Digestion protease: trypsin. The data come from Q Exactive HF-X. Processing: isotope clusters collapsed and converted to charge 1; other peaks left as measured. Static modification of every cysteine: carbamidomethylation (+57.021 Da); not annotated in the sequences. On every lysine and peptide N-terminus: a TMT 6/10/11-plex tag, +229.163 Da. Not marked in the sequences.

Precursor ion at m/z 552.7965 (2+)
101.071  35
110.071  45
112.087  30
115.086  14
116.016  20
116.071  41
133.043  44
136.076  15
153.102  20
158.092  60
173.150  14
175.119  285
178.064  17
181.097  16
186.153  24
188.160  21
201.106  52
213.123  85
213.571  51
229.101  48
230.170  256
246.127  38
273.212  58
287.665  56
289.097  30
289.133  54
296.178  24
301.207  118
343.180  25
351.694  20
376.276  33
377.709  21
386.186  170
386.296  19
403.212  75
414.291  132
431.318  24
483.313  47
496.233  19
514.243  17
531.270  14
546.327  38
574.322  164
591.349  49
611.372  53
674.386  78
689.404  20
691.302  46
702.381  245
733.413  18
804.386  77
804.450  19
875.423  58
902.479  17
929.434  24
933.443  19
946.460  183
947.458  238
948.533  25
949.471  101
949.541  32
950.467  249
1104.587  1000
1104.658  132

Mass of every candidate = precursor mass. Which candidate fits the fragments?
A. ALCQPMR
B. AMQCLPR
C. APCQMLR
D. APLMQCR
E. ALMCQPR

Answer: A

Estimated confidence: highly likely
Labelled peaks: 1104.587 -> p | 175.119 -> y1 | 230.170 -> intact tag | 702.381 -> b4 | 386.186 -> y3-NH3 | 574.322 -> b3 | 414.291 -> b2 | 301.207 -> b1 | 674.386 -> a4 | 804.386 -> y6 | 403.212 -> y3 | 158.092 -> y1-NH3 | 273.212 -> a1 | 289.133 -> y2-NH3 | 691.302 -> y5 | 133.043 -> imm(C(cam)) | 546.327 -> a3 | 101.071 -> imm(Q) | 112.087 -> imm(R-NH3) | 386.296 -> a2 | 514.243 -> y4-NH3 | 531.270 -> y4